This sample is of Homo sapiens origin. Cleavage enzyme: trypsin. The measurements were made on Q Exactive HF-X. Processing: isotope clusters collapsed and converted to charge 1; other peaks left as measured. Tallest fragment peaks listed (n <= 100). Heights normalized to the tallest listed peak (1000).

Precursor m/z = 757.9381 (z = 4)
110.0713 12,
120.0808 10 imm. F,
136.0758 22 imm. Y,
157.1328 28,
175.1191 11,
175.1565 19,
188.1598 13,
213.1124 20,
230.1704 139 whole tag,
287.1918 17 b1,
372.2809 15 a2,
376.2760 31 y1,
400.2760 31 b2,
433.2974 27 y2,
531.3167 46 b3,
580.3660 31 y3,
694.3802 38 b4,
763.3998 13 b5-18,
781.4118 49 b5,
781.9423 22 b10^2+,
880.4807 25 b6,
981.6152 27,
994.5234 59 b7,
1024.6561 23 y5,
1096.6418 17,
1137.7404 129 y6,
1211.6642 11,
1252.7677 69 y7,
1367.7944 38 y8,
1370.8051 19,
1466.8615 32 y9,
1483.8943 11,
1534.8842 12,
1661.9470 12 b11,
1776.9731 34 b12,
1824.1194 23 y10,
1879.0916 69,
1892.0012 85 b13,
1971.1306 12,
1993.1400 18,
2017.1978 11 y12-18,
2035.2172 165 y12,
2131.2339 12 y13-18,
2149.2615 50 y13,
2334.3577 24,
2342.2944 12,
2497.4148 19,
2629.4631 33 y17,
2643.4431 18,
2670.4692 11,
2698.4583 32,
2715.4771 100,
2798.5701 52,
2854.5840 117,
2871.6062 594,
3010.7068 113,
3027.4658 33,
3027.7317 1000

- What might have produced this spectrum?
  [TMT6plex]-GLMYSVNPNK[TMT6plex]VDDLSK[TMT6plex]FGK[TMT6plex]
Reliability: 99%

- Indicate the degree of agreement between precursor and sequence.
  The error is -0.2 ppm, given a calculated m/z of 757.9382.

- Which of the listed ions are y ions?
  y1, y2, y3, y5, y6, y7, y8, y9, y10, y12, y13 and y17.